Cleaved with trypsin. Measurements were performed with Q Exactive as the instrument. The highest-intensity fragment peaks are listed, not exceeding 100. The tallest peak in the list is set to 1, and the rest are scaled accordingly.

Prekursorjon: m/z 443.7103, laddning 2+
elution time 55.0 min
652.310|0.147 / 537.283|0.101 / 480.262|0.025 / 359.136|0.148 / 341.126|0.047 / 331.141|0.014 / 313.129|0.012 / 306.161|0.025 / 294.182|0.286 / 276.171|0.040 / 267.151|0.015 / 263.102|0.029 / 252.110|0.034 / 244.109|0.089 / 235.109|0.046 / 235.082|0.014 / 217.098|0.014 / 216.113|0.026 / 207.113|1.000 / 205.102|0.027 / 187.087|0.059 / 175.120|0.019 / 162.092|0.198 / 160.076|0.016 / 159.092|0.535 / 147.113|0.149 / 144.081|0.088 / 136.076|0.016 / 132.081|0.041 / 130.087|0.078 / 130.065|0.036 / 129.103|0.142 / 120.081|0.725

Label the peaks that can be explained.
207.113	a2
120.081	Imm-F
159.092	Imm-W
294.182	y2
147.113	y1
359.136	internal-DGW
652.310	y5
129.103	y1-H2O
537.283	y4
244.109	internal-GW
130.087	y1-NH3
235.109	b2
276.171	y2-H2O
263.102	internal-FD
216.113	internal-GW-CO
480.262	y3
217.098	b2-H2O

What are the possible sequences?
  SFDGWFK	near certain

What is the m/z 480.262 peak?
m/z 480.262 represents y3, namely the last 3 residues (WFK), charge 1+.